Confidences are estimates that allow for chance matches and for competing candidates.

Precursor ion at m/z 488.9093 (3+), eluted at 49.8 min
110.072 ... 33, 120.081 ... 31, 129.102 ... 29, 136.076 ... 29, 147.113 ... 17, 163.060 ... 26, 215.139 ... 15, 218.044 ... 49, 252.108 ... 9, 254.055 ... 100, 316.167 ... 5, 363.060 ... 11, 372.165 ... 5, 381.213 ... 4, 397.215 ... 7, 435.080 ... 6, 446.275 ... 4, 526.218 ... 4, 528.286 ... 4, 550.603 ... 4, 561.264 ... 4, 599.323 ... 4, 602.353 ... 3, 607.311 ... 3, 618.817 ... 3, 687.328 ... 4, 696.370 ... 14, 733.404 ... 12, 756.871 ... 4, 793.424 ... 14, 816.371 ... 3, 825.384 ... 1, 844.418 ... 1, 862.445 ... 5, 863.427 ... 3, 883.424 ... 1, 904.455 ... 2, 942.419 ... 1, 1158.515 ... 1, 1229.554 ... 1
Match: SPGNTSQPPAFFSK
P(correct): 90%
PTMs: none | Chemical formula: C66H97N17O21 | Bonds covered: 6 of 13 | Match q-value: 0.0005
Assigned peaks: 120.08 = imm. F, 129.10 = y1-H2O, 147.11 = y1, 316.17 = internal PAF, 381.21 = y3, 397.22 = y7^2, 528.29 = y4, 599.32 = y5, 696.37 = y6, 793.42 = y7, 904.46 = y8-NH3

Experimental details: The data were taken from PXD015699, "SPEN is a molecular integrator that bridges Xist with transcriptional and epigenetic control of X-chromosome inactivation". The biological material was derived from Mus musculus. Conditions of this sample: material: nuclear extract; extract: GFP-trap immunoprecipitate. Proteins were digested with trypsin. Spectra were recorded on Q Exactive HF-X using HCD fragmentation.